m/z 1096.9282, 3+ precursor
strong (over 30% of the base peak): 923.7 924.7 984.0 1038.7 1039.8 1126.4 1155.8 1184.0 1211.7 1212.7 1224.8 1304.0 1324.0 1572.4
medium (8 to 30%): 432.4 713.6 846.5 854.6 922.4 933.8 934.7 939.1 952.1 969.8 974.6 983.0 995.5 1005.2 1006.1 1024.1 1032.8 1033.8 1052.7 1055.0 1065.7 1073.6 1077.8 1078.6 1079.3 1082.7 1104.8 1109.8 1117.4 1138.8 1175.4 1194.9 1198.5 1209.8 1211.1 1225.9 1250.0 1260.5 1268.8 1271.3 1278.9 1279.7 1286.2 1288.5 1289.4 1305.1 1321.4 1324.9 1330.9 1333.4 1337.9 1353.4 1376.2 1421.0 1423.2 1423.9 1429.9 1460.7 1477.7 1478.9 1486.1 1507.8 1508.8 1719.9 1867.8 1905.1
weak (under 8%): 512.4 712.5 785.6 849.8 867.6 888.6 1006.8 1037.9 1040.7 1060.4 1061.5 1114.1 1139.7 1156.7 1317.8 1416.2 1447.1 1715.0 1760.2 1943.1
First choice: YVYILTNTNEPGILQFVVDADPLPAIITAK
P(correct): 0.99
Alternative assignments: -
Mods: none
Formula: C154H242N34O45
Mass error: -2.0 ppm
Intensity explained: 45%
Backbone bonds with an ion: 16 of 29
Residues the ladder does not order: Y1-I4, L5-T6, T8-N9, P11-I13, F16-V17, P22-L23, P24-I26, T28-K30
Annotation: {"923.7": "y9", "1184.0": "b21++", "1039.8": "y20++", "1038.7": "y10", "1211.7": "b10 or y23++", "1224.8": "y12", "1324.0": "y13", "1126.4": "b20++", "924.7": "y9 M+1", "1478.9": "b13", "1082.7": "b9", "1117.4": "b20-H2O++", "1486.1": "b27++", "1719.9": "b15", "1065.7": "b9-NH3", "974.6": "b17-H2O++", "1376.2": "y26++", "1324.9": "y13 M+1", "713.6": "y7", "1225.9": "y12 M+1", "1268.8": "y24++", "1109.8": "y11", "432.4": "y4", "849.8": "y16++", "867.6": "b7", "785.6": "y15++"}

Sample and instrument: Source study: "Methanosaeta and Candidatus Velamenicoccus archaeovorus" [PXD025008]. The digest was prepared with trypsin. Fragmentation: CID; instrument: LTQ Orbitrap Velos. Fragment masses are of low resolution, good to about 0.5 m/z.